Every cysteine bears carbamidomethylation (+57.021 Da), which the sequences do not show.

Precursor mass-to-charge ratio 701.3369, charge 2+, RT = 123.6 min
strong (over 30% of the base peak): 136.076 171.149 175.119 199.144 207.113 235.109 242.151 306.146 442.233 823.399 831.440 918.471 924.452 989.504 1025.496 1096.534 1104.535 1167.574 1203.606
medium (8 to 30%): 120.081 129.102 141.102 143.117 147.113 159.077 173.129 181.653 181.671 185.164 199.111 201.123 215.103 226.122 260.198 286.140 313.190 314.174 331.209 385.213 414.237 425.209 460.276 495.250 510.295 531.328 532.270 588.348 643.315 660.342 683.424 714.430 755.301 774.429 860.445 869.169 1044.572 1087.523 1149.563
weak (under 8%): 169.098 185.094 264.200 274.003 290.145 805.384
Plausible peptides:
1. AYAATTYQELDR, high
Calculated mass: 1400.6572 Da
Precursor mass error: +1.5 ppm
Intensity explained: 39%
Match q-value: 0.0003
Protein match: Uncharacterized protein Rv0966c (Rv0966c, P9WKM1)
Measured neutral mass: 1400.659 Da
Peak assignments: 1025.496 -> y_8, 207.113 -> a_2, 175.119 -> y_1, 235.109 -> b_2, 1096.534 -> y_9, 1167.574 -> y_10, 306.146 -> b_3, 924.452 -> y_7, 136.076 -> Imm-Y, 823.399 -> y_6, 660.342 -> y_5, 1149.563 -> y_10-H2O, 385.213 -> y_3-H2O, 532.270 -> y_4, 643.315 -> y_5-NH3, 805.384 -> y_6-H2O, 290.145 -> y_2
Further peaks fit a co-eluting peptide: VVVDASGNESIGVR (2+), giving 199.144 -> b_2, 331.209 -> y_3, 531.328 -> y_5, 831.440 -> y_8, 918.471 -> y_9, 989.504 -> y_10, 1104.535 -> y_11, 1203.606 -> y_12

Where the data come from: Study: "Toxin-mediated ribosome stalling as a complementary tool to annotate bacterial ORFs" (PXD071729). The sample analysed here came from Mycobacterium tuberculosis H37Rv. Peptides were produced with trypsin as the protease. Spectra from Orbitrap Eclipse.